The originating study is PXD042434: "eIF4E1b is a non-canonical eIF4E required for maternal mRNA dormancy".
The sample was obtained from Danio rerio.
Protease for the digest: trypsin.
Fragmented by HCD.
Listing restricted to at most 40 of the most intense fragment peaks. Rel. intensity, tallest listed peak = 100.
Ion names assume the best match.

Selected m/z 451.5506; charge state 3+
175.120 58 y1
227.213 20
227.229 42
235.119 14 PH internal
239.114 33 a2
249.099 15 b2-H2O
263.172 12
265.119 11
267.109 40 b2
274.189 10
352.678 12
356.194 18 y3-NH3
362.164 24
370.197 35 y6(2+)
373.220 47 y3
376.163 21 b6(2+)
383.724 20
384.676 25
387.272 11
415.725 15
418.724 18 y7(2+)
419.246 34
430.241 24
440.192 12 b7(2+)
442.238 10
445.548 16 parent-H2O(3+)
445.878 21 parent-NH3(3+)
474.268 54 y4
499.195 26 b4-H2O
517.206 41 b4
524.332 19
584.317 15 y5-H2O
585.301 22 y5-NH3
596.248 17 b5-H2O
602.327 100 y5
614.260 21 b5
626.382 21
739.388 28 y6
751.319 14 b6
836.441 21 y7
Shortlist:
* HEYSPHQTPTR: 99%
PTMs: none
Molecular formula: C58H85N19O19
Precursor mass error: +2.3 ppm
Intensity explained: 70%
Bonds covered: 7 of 10
Source protein: NF-X1-type zinc finger protein NFXL1 (nfxl1, A0AB32THU4)
Position in protein: 185-195
Organism: Danio rerio
Neutral mass: 1351.630 Da